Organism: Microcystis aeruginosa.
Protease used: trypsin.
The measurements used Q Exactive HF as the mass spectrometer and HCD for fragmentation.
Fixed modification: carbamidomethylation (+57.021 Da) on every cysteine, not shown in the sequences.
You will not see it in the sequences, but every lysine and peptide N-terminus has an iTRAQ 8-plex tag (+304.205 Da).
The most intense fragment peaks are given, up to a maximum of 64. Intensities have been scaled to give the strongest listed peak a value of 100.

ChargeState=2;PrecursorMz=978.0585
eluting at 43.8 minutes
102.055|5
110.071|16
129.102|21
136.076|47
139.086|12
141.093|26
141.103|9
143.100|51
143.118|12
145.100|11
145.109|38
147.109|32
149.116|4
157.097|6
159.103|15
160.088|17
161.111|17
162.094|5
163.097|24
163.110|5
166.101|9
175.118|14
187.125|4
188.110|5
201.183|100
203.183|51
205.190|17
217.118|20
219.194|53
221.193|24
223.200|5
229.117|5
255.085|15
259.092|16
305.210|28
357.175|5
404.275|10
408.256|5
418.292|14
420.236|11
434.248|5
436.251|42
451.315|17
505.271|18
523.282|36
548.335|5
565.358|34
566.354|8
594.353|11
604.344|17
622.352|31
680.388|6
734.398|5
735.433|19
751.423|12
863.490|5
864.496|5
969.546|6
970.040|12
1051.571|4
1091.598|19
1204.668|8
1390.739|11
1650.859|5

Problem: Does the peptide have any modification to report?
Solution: Modifications to report: none.

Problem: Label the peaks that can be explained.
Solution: intact tag (305.210), int(LQD) (357.175), a1 (408.256), b1 (436.251), b2-H2O (505.271), b2 (523.282), y2-NH3 (548.335), y2 (565.358), a3 (594.353), b3-H2O (604.344), b3 (622.352), y3 (680.388), y4-NH3 (734.398), b4 (735.433), y4 (751.423), b5 (863.490), y5 (864.496), prec-NH3++ (969.546), prec-NH3++ 13C (970.040), b7 (1091.598), b8 (1204.668), b10 (1390.739)

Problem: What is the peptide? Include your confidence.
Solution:
1. MSVLQDLIADKN - 99%

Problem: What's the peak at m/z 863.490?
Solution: It is b5 at m/z 863.490: the first 5 residues (MSVLQ), charge 1+.

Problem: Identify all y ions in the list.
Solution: y2, y3, y4 and y5.

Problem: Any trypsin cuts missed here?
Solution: 1, after K11.